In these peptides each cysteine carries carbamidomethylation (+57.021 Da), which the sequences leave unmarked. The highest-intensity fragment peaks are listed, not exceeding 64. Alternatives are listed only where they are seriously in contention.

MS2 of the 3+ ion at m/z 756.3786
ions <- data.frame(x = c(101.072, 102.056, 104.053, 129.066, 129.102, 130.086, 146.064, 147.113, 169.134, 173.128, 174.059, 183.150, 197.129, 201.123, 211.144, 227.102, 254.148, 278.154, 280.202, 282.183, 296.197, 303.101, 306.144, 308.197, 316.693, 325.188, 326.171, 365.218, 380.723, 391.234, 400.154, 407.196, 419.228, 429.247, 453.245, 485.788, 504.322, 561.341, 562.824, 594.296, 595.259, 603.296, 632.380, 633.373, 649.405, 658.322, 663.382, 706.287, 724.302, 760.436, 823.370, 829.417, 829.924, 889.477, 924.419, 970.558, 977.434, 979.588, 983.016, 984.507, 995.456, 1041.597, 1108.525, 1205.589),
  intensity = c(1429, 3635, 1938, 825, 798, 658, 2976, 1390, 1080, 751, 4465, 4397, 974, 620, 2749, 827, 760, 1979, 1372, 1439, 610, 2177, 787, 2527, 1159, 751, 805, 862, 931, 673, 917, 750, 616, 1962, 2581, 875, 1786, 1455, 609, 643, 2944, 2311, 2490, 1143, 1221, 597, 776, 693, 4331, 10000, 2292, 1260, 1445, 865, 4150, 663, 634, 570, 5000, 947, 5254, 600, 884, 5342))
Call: (+42.01)-MEPPLPVGAQPLATVEGMEMK, probability 99%
Modifications: acetylation on the N-terminus
Theoretical neutral mass: 2266.1047 Da
Mass error: +4.1 ppm
Cleavages seen: 13 of 20
Source protein: Inositol polyphosphate 5-phosphatase OCRL (OCRL, Q01968)
Residues: 1-21
Species: Homo sapiens
Residues whose order the peaks leave open: P4-L5, P6-Q10, P11-L12, G17-M18
Assignments: 1205.589 (y11), 995.456 (y9), 983.016 (y19^2), 174.059 (b1), 183.150 (internal-PL-28), 724.302 (y6), 924.419 (y8), 102.056 (imm E), 146.064 (a1), 595.259 (y5), 211.144 (internal-PL), 453.245 (internal-PVGAQ), 308.197 (internal-PPL), 603.296 (y11^2), 823.370 (y7), 303.101 (b2), 278.154 (y2), 104.053 (imm M), 504.322 (internal-PPLPV), 561.341 (internal-PPLPVG), 829.924 (y16^2 13C), 282.183 (internal-PLA), 101.072 (imm Q), 147.113 (y1), 829.417 (y16^2), 169.134 (internal-PV-28), 197.129 (internal-PV), 400.154 (b3), 227.102 (internal-EP), 129.066 (internal-GA), 129.102 (y1-18), 254.148 (internal-PVG), 325.188 (internal-PVGA), 173.128 (internal-TV-28), 407.196 (y3), 706.287 (y6-18), 130.086 (y1-17), 594.296 (y11-18^2), 201.123 (internal-TV), 658.322 (y12-18^2)

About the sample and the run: The sample was prepared from Homo sapiens. Conditions of this sample: material: colorectal tissue, microdissected cells (FFPE); clinical group: cancer. The proteins were cleaved with trypsin. Precursors were fragmented using HCD.